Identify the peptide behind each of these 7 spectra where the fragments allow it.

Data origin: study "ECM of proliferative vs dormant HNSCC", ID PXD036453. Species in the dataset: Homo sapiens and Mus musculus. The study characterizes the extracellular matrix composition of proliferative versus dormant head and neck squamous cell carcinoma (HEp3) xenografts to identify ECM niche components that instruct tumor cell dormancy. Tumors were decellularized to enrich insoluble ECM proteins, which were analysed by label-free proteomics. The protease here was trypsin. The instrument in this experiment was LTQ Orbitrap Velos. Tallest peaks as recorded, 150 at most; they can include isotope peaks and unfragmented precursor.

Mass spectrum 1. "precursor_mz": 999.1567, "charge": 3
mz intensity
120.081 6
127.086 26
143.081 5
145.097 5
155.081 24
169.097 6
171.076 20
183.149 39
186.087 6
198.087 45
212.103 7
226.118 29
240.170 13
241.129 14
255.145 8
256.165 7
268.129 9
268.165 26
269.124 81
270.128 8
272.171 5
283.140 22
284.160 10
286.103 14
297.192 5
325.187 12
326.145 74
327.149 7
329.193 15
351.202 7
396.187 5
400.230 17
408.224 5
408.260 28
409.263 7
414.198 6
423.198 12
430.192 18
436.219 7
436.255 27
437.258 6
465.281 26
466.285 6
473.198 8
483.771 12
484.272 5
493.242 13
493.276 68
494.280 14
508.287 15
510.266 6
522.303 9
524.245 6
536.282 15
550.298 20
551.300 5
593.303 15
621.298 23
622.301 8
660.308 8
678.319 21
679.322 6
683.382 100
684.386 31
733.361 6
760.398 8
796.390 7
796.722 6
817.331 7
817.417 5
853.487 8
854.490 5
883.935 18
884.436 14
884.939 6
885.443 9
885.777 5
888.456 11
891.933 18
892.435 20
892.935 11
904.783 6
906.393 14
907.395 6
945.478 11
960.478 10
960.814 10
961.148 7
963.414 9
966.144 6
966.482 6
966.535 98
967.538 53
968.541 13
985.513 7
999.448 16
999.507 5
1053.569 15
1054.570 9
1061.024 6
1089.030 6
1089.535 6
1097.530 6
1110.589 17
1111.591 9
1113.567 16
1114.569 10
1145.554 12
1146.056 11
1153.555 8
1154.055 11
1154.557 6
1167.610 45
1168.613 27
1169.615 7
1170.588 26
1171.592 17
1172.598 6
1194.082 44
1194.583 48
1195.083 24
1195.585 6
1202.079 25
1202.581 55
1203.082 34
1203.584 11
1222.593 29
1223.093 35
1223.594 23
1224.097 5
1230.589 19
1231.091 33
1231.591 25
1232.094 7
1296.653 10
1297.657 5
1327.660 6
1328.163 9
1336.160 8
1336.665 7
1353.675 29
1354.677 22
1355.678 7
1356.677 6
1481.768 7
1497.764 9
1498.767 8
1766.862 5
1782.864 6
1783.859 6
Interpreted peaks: no assignments
Candidates, best first: not identified

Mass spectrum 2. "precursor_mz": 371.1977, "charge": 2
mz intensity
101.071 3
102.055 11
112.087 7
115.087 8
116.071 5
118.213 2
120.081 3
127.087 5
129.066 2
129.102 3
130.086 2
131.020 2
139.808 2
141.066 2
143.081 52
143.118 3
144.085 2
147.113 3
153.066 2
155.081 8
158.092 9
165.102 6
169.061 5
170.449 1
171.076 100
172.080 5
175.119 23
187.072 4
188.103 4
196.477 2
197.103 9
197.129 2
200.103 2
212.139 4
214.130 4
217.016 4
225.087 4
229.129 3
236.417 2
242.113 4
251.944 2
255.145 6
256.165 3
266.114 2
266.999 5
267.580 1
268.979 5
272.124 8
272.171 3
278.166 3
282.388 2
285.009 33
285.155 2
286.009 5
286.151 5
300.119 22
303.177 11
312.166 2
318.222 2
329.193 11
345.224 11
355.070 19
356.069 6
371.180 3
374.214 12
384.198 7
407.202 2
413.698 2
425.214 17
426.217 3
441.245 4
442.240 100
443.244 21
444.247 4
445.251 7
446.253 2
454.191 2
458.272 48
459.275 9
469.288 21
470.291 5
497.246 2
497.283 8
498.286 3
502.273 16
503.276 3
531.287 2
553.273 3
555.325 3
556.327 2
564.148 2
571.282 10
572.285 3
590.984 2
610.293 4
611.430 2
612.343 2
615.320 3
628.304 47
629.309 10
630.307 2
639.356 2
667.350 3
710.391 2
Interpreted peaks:
ion	m/z
a1	102.06
imm. R-NH3	112.09
y1-NH3	158.09
b2-H2O	169.06
y1	175.12
b2	187.07
b3-H2O	266.11
y5(2+)	278.17
y3	345.22
y4-NH3	441.25
b5	454.19
y4	458.27
y4 iso1	459.28
y5	555.33
y6	612.34
Candidates, best first: {"EGPP[Oxidation]GLR": "tentative, 40%"}

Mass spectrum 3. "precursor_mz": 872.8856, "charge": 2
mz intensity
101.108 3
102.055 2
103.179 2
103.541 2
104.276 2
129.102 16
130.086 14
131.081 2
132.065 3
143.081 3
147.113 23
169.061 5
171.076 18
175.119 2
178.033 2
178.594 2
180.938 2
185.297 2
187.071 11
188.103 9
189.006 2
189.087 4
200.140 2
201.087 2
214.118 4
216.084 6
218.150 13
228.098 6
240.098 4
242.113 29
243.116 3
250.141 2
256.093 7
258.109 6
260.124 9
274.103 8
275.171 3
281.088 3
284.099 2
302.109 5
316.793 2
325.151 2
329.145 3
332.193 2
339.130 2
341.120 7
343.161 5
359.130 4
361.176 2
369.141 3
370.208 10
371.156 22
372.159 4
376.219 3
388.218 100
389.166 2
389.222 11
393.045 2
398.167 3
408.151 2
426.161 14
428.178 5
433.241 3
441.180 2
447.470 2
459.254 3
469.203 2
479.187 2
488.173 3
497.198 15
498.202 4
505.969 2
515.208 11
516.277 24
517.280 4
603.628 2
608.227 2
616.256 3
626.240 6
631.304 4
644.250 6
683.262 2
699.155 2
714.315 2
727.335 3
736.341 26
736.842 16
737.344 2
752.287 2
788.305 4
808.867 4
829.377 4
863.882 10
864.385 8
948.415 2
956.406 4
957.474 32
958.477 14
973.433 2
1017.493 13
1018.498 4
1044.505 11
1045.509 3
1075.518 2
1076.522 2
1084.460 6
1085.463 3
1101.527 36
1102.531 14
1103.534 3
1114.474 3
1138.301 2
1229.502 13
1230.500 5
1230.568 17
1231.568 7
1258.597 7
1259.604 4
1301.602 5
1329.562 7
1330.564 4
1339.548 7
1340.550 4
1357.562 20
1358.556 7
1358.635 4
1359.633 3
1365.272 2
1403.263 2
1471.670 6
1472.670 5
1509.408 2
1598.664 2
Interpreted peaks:
ion	m/z
imm. K	101.11
a1	102.06
y1-H2O	129.10
y1-NH3	130.09
internal-P[Oxidation]G-CO	143.08
y1	147.11
b2-H2O	169.06
internal-P[Oxidation]G	171.08
b2	187.07
y2-H2O	200.14
internal-SP[Oxidation]	201.09
y2	218.15
internal-GSP[Oxidation]-H2O	240.10
internal-P[Oxidation]GA	242.11
internal-P[Oxidation]GA iso1	243.12
b3-H2O	256.09
internal-GSP[Oxidation]	258.11
b3	274.10
y3	275.17
internal-SP[Oxidation]GA	329.15
b4-H2O	369.14
y4-H2O	370.21
internal-P[Oxidation]GAE	371.16
internal-P[Oxidation]GAE iso1	372.16
y4	388.22
y4 iso1	389.22
b5-H2O	426.16
internal-P[Oxidation]GAEG	428.18
y5	459.25
b6-H2O	497.20
b6-H2O iso1	498.20
b6	515.21
y6	516.28
y6 iso1	517.28
a7	616.26
b7-H2O	626.24
y7	631.30
b7	644.25
b8-H2O	683.26
y16-H2O(2+)	727.34
y16(2+)	736.34
y16(2+) iso1	736.84
y16(2+) iso2	737.34
b9	788.31
precursor-H2O(2+)	863.88
precursor-H2O(2+) iso1	864.39
y10	957.47
y10 iso1	958.48
y11	1044.51
y11 iso1	1045.51
y12	1101.53
y12 iso1	1102.53
y12 iso2	1103.53
b12	1114.47
b13	1229.50
b13 iso1	1230.50
y13	1230.57
y13 iso1	1231.57
y14	1301.60
a15	1329.56
a15 iso1	1330.56
b15-H2O	1339.55
b15-H2O iso1	1340.55
b15	1357.56
b15 iso1	1358.56
y15	1358.64
y15 iso1	1359.63
y16	1471.67
y16 iso1	1472.67
b18	1598.66
Candidates, best first: {"EGSP[Oxidation]GAEGSP[Oxidation]GRDGAP[Oxidation]GAK": "fair, 75%"}

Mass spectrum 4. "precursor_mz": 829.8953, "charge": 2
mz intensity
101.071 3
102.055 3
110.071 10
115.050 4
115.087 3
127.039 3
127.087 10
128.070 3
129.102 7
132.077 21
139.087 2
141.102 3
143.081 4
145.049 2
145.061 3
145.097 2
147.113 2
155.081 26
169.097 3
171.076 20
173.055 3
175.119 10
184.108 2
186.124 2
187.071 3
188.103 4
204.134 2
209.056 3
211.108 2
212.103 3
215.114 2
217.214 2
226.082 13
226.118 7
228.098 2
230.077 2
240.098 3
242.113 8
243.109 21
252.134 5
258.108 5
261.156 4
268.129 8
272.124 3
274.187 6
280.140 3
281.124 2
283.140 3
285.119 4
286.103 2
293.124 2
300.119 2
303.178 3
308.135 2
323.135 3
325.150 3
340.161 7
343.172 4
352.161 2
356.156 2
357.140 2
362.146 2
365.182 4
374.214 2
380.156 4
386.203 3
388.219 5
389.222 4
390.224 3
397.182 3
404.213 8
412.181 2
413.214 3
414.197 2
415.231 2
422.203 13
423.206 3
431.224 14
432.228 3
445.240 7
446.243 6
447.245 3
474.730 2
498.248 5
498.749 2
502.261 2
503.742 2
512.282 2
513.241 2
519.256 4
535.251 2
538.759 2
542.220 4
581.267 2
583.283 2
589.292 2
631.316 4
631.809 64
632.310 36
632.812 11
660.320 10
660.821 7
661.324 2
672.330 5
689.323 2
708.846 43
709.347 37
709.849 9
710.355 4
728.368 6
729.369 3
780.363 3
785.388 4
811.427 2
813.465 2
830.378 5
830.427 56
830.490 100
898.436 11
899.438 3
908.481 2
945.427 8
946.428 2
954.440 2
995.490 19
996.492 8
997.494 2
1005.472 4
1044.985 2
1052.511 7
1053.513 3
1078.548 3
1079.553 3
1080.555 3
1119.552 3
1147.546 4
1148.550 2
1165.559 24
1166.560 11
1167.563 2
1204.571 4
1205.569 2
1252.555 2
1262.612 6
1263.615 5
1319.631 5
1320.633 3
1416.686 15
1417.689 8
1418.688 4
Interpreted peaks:
ion	m/z
imm. Q	101.07
internal-PG-CO	127.09
internal-P[Oxidation]G-CO	143.08
internal-GS	145.06
internal-PG	155.08
internal-P[Oxidation]G	171.08
y1	175.12
internal-PP[Oxidation]	211.11
a2	215.11
b2-NH3	226.08
internal-QP	226.12
internal-P[Oxidation]GS-H2O	240.10
b2	243.11
internal-PGP	252.13
internal-P[Oxidation]GS	258.11
internal-GPP[Oxidation]	268.13
internal-QPG	283.14
y3	303.18
b3-NH3	323.14
internal-GPP[Oxidation]G	325.15
b3	340.16
internal-PGPP[Oxidation]	365.18
y4	374.21
b4-NH3	380.16
b4	397.18
internal-PGPP[Oxidation]G	422.20
internal-PGPP[Oxidation]G iso1	423.21
y11(2+)	498.25
y11(2+) iso1	498.75
internal-PGPP[Oxidation]GP	519.26
internal-PP[Oxidation]GPP[Oxidation]G	535.25
y13(2+)	583.28
y7	631.32
y14(2+)	631.81
y14(2+) iso1	632.31
y14(2+) iso2	632.81
y15(2+)	660.32
y15(2+) iso1	660.82
y15(2+) iso2	661.32
y16(2+)	708.85
y16(2+) iso1	709.35
y16(2+) iso2	709.85
y16(2+) iso3	710.36
y8	728.37
y8 iso1	729.37
y9	785.39
y10	898.44
y10 iso1	899.44
y11	995.49
y11 iso1	996.49
y11 iso2	997.49
y12	1052.51
y12 iso1	1053.51
y13-H2O	1147.55
y13-H2O iso1	1148.55
y13	1165.56
y13 iso1	1166.56
y13 iso2	1167.56
y14	1262.61
y14 iso1	1263.62
y15	1319.63
y15 iso1	1320.63
y16	1416.69
y16 iso1	1417.69
y16 iso2	1418.69
Candidates, best first: {"NQPGPP[Oxidation]GPP[Oxidation]GPP[Oxidation]GSAGAR": "fair, 75%"}

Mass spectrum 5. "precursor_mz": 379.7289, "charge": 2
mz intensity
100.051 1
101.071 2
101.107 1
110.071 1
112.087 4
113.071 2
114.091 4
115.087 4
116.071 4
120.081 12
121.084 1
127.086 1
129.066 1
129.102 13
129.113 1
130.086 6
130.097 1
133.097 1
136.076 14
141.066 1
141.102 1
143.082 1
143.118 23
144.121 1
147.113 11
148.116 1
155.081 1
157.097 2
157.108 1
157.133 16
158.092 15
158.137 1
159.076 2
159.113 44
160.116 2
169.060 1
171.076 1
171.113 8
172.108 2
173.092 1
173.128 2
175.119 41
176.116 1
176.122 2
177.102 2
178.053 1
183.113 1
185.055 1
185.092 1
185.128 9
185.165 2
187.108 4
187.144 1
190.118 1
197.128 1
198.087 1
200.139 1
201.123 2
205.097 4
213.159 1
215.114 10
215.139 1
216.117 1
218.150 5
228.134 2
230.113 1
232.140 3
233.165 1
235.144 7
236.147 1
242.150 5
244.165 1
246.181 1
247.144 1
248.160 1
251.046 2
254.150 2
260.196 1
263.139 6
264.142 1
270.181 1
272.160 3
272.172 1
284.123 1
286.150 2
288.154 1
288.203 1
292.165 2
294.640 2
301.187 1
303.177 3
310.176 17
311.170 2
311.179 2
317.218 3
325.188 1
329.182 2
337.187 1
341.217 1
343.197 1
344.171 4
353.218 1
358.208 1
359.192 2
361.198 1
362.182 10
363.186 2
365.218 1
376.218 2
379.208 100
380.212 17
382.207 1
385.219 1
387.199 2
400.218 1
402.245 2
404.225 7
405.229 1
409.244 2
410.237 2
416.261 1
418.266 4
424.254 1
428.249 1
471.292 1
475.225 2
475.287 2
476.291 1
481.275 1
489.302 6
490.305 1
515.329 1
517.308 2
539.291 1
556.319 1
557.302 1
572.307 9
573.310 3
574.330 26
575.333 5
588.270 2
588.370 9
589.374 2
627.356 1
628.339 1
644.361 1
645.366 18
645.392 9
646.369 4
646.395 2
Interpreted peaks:
ion	m/z
imm. Q	101.07
imm. R-NH3	112.09
imm. R	129.11
a2	143.12
a2 iso1	144.12
y1-H2O	157.11
y1-NH3	158.09
b2	171.11
y1	175.12
y1 iso1	176.12
internal-GAT	230.11
b3	242.15
y2	288.20
b4-H2O	325.19
b4	343.20
y3	416.26
y4	517.31
y6-H2O	627.36
y6-NH3	628.34
y6	645.37
y6 iso1	646.37
Candidates, best first: {"IGATQLR": "tentative, 55%", "[Carbamidomethyl]-AITIAGR": "speculative, 5%"}

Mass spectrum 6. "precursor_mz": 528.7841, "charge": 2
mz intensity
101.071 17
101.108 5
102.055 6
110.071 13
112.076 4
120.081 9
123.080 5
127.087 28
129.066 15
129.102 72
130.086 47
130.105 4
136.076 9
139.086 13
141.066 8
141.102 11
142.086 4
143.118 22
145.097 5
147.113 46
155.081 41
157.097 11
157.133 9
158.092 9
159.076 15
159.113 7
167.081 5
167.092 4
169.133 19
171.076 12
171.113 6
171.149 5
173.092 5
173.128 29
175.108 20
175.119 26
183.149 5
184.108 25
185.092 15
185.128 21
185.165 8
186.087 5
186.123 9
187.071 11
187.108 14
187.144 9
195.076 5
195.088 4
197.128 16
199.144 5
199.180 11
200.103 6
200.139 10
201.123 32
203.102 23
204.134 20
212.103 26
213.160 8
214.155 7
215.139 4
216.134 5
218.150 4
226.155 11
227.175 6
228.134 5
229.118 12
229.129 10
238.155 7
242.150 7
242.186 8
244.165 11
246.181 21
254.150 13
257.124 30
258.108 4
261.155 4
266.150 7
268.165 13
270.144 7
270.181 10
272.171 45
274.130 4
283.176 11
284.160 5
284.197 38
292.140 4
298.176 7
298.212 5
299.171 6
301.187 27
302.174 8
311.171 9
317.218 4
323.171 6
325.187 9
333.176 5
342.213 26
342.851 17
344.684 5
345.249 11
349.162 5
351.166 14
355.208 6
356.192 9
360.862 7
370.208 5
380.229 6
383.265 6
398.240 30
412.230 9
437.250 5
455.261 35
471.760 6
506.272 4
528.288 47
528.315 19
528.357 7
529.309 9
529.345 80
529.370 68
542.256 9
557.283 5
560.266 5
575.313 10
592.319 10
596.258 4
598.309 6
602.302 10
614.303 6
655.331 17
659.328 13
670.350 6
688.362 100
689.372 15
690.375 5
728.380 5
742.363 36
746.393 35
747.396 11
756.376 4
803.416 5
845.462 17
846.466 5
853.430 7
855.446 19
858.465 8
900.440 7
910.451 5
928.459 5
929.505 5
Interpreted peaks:
ion	m/z
imm. K	101.11
imm. H	110.07
y1-H2O	129.10
y1-NH3	130.09
y1-H2O iso1	130.11
y1	147.11
a2	184.11
y2-H2O	186.12
y2-NH3	187.11
y2	204.13
b2	212.10
y5(2+)	228.13
internal-PVG	254.15
a3	283.18
y3-NH3	284.16
internal-GPH	292.14
y3	301.19
b3	311.17
internal-GPHG	349.16
y4-H2O	380.23
y4	398.24
y5	455.26
y10(2+)	471.76
y6	592.32
b6	602.30
b7	659.33
a8	728.38
y8	746.39
y8 iso1	747.40
b8	756.38
y9	845.46
y9 iso1	846.47
b9	853.43
b10	910.45
Candidates, best first: {"[Carbamidomethyl]-GPVGPHGPPGK": "good, 85%"}

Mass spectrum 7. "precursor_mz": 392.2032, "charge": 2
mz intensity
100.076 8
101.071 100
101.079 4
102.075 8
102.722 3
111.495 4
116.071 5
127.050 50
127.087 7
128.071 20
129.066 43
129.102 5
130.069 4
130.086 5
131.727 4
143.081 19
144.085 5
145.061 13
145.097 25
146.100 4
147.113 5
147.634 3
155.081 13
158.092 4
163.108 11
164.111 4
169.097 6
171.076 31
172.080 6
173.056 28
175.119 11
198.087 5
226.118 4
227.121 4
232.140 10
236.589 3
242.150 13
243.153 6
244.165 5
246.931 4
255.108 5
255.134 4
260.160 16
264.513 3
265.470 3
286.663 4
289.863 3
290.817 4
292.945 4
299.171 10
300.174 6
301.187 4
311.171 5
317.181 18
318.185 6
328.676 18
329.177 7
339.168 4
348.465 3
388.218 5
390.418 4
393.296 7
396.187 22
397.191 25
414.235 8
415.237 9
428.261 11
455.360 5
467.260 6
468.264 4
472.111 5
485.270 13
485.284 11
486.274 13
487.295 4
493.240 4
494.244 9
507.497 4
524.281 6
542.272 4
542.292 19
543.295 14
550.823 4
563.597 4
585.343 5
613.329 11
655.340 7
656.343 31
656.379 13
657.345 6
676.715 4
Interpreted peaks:
ion	m/z
a2	101.07
a2 iso1	102.08
b2	129.07
y1-H2O	129.10
b2 iso1	130.07
y1-NH3	130.09
y1	147.11
internal-GPA	226.12
y2-H2O	242.15
y2	260.16
y3-H2O	299.17
y3	317.18
y3 iso1	318.19
internal-AP[Oxidation]GP	339.17
y4	388.22
b5	396.19
y5	485.27
y6	542.29
y6 iso1	543.30
y7	655.34
Candidates, best first: {"GAP[Oxidation]GPAGP[Oxidation]K": "fair, 75%"}